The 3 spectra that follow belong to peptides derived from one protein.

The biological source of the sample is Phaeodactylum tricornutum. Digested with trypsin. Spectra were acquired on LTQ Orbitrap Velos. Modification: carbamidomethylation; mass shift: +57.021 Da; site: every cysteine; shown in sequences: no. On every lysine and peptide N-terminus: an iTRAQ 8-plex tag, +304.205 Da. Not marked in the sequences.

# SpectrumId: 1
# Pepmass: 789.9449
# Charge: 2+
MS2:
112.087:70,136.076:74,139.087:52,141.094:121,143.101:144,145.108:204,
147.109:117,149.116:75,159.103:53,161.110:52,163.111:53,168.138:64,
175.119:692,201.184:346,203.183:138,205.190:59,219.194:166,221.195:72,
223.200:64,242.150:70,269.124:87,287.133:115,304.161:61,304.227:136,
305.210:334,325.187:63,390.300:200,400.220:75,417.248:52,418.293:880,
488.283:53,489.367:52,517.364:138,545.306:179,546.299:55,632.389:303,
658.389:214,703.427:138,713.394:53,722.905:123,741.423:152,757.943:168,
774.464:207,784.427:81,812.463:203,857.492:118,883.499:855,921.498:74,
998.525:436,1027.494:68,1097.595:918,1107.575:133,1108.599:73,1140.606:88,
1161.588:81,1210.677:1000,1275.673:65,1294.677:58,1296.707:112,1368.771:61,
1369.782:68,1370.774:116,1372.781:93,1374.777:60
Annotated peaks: [(175.119, "y_1 +R"), (304.161, "y_2 +E"), (417.248, "y_3 +I"), (488.283, "y_4 +A"), (545.306, "y_5 +G"), (658.389, "y_6 +L"), (1161.588, "y_11"), (418.293, "b_1 +I"), (517.364, "b_2 +V"), (632.389, "b_3 +D"), (703.427, "b_4 +A"), (774.464, "b_5 +A"), (921.498, "b_6 +M(+15.99)"), (287.133, "y_2-NH3"), (400.220, "y_3-NH3"), (741.423, "y_7-CH4SO"), (812.463, "y_8-CH4SO"), (883.499, "y_9-CH4SO"), (998.525, "y_10-CH4SO"), (1097.595, "y_11-CH4SO"), (390.300, "a_1"), (489.367, "a_2"), (757.943, "precursor-CH4SO^2"), (242.150, "LGA internal"), (112.087, "imm R-NH3"), (305.210, "whole tag")]
Best match: IVDAAM(+15.99)LGAIER, probability 0.99

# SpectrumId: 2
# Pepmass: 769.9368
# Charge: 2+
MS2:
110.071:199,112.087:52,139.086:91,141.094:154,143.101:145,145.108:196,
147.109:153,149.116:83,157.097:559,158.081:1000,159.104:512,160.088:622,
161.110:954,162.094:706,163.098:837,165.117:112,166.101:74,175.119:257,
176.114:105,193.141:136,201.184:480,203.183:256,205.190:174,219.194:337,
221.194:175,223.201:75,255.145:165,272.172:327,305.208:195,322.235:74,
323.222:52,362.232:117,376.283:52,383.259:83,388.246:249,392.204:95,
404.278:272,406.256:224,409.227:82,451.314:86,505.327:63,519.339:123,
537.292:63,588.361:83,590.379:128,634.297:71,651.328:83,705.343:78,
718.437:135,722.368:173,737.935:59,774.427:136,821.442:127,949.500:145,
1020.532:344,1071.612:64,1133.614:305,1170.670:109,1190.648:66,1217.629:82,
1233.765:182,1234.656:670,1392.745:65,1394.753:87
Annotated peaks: [(175.119, "y_1 +R"), (272.172, "y_2 +P"), (409.227, "y_3 +H"), (537.292, "y_4 +Q"), (651.328, "y_5 +N"), (722.368, "y_6 +A"), (821.442, "y_7 +V"), (949.500, "y_8 +Q"), (1020.532, "y_9 +A"), (1133.614, "y_10 +L"), (406.256, "b_1 +T"), (519.339, "b_2 +L"), (590.379, "b_3 +A"), (718.437, "b_4 +Q"), (255.145, "y_2-NH3"), (392.204, "y_3-NH3"), (634.297, "y_5-NH3"), (705.343, "y_6-NH3"), (110.071, "imm H"), (112.087, "imm R-NH3")]
Best match: TLAQVANQHPR, probability 0.99

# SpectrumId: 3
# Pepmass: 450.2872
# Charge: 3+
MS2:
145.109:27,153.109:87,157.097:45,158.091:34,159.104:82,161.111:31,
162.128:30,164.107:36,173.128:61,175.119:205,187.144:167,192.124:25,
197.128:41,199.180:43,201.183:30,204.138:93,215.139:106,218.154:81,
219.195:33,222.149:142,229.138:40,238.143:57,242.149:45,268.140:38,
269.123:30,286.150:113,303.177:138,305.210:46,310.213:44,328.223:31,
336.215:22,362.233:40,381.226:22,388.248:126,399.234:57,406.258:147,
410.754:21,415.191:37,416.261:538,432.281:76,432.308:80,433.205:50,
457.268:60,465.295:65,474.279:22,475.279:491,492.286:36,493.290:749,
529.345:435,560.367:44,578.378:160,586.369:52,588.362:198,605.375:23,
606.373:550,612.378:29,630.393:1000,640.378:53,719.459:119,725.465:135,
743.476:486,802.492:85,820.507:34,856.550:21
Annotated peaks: [(175.119, "y_1 +R"), (303.177, "y_2 +Q"), (416.261, "y_3 +L"), (529.345, "y_4 +L"), (630.393, "y_5 +T"), (743.476, "y_6 +L"), (406.258, "b_1 +T"), (493.290, "b_2 +S"), (606.373, "b_3 +I"), (719.459, "b_4 +L"), (820.507, "b_5 +T"), (158.091, "y_1-NH3"), (286.150, "y_2-NH3"), (399.234, "y_3-NH3"), (612.378, "y_5-H2O"), (725.465, "y_6-H2O"), (475.279, "b_2-H2O"), (588.362, "b_3-H2O"), (802.492, "b_5-H2O"), (465.295, "a_2"), (578.378, "a_3"), (187.144, "LT-CO internal"), (197.128, "LT-H2O internal"), (215.139, "LT internal"), (242.149, "LQ internal"), (310.213, "ILT-H2O internal"), (328.223, "ILT internal"), (305.210, "whole tag")]
Best match: TSILTLLQR, probability 0.99

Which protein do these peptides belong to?
Gamma-coat protein (PTTT1_LOCUS44945, A0A8J9T4H5).

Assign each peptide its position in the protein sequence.
IVDAAMLGAIER (141-152), TLAQVANQHPR (337-347), TSILTLLQR (534-542).

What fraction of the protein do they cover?
32 of 641 residues, which is 5%.